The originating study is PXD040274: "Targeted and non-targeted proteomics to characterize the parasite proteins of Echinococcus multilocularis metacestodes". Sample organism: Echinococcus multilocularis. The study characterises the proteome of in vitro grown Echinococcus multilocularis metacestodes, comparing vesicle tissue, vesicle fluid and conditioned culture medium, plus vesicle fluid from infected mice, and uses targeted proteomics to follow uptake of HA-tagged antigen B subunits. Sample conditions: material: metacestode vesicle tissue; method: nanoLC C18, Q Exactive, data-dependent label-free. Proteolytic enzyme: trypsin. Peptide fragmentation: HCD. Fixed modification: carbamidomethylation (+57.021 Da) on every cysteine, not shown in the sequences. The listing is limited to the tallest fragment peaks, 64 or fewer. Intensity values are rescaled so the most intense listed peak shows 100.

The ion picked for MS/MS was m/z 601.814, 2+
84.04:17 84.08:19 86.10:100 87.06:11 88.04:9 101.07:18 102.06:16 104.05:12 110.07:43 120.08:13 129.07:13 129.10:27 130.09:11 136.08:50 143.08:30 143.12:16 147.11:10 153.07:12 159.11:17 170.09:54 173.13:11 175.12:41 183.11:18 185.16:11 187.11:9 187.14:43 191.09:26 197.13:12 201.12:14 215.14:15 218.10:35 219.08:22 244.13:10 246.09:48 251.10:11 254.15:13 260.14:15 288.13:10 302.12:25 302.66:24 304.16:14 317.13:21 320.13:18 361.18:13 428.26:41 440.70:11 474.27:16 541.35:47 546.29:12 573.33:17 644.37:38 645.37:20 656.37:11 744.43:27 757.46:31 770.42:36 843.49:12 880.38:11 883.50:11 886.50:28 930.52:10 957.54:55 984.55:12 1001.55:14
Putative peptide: NMAEIAVIGER
Confidence in the match: 99%
Alternative assignments: none in contention
Modified residues: none | Chemical formula: C50H87N15O17S | Calculated monoisotopic mass: 1201.6125 Da | Explained intensity: 36% | Cleavages seen: 9 of 10 | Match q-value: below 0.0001 | Taxon: Echinococcus multilocularis | Measured neutral mass: 1201.613 Da | Order taken from the database: N1-M2
Ions assigned: 84.04 [E-H2O immonium]; 86.10 [L/I immonium]; 87.06 [a1+]; 102.06 [E immonium]; 104.05 [M immonium]; 175.12 [y1+]; 218.10 [a2+]; 246.09 [b2+]; 304.16 [y2+]; 317.13 [b3+]; 361.18 [y3+]; 474.27 [y4+]; 573.33 [y5+]; 644.37 [y6+]; 757.46 [y7+]; 886.50 [y8+]; 957.54 [y9+]